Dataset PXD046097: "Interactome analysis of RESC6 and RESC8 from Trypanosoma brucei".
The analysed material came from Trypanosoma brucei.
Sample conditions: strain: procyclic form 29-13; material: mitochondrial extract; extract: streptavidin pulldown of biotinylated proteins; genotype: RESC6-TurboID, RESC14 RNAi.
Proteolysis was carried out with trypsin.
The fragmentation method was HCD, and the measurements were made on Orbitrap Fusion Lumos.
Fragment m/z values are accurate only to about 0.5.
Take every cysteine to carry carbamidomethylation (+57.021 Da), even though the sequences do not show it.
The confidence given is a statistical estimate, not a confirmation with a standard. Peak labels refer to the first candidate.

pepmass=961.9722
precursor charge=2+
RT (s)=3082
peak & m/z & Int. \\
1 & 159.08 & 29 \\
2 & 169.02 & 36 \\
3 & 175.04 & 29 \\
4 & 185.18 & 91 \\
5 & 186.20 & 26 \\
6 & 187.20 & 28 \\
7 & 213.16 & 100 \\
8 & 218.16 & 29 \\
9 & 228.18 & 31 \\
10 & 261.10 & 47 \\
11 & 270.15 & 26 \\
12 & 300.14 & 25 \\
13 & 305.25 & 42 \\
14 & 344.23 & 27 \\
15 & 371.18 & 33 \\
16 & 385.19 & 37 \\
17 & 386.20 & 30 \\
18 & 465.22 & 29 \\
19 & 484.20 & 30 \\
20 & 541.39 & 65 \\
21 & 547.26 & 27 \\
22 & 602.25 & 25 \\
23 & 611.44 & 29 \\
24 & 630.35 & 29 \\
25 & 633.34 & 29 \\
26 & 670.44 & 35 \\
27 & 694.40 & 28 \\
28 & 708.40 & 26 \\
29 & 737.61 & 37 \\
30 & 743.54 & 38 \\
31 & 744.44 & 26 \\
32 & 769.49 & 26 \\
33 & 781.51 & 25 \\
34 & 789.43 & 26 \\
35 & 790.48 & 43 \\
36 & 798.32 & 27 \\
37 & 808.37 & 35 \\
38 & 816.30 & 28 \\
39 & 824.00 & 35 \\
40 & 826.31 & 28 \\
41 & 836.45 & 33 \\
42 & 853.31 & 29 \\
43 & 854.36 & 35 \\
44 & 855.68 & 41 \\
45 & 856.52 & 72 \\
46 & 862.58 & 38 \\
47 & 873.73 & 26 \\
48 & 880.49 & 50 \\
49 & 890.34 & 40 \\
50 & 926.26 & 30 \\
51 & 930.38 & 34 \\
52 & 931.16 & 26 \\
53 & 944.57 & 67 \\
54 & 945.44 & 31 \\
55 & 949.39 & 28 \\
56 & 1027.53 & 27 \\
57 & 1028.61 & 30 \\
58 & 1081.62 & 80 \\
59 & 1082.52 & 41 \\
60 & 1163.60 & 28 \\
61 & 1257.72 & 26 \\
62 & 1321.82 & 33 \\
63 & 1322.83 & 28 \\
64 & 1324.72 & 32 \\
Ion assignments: 213.16 b2, 185.18 a2, 944.57 y8, 305.25 y3, 1321.82 y11, 945.44 y8 M+1, 218.16 y2, 694.40 y6, 1322.83 y11 M+1, 547.26 y5, 344.23 b3, 789.43 y7-H2O, 781.51 y13-H2O^2, 602.25 b5
Call: IVMEETEFHLM[Oxidation]LESAK
Probability: 99%
Mods: oxidation on M11 | Chemical formula: C84H135N19O28S2 | Calculated monoisotopic mass: 1921.9165 Da | Intensity explained: 25% | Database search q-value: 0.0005 | From protein: 3-methylcrotonyl-CoA carboxylase, putative (Tb08.10K10.840, Q57YQ4) | Position in protein: 180-195 | Order taken from the database: I1-V2, T6-F8, H9-L10, L12-E13, A15-K16